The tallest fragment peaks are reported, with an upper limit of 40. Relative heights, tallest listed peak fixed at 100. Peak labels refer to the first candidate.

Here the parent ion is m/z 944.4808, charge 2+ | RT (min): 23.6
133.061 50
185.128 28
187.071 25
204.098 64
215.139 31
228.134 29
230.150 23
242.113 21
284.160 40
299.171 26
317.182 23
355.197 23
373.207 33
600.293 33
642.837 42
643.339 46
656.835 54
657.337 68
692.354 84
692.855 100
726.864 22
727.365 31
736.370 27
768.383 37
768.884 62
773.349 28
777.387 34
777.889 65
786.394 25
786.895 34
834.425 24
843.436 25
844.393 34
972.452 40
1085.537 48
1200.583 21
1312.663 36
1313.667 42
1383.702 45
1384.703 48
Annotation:
133.061: y1
185.128: internal LA
187.071: y2-NH3
204.098: y2
215.139: internal TL
228.134: internal LGG
230.150: b2
299.171: y3-H2O
317.182: y3
373.207: internal LAST
600.293: b12²⁺
656.835: b13²⁺
657.337: b13²⁺ 13C
692.354: b14²⁺
692.855: b14²⁺ 13C
726.864: b15-H2O²⁺
727.365: b15-H2O²⁺ 13C
777.387: b16-H2O²⁺
786.394: b16²⁺
786.895: b16²⁺ 13C
834.425: b17-NH3²⁺
844.393: b8
972.452: b9
1085.537: b10
1312.663: b13
1313.667: b13 13C
1383.702: b14
1384.703: b14 13C
Possible sequences: {"TKDSFGHAQLGGLASTLAN": "almost certain"}
PTMs: none
Formula: C81H130N24O28
Theoretical neutral mass: 1886.9486 Da
Mass error: -0.8 ppm
Bonds covered: 10 of 18
Organism: Acetivibrio thermocellus
Observed mass: 1886.947 Da
Specificity: one end was not made by the enzyme

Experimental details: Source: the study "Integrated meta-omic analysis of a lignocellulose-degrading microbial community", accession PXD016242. Experimental condition: organism: SEM1b microbial consortium (Ruminiclostridium thermocellum, Coprothermobacter proteolyticus, Methanothermobacter thermautotrophicus and others); material: cells from culture; medium: spruce cellulose medium; time: 13 h. The protease used was trypsin. Instrument: Q Exactive; fragmentation: HCD.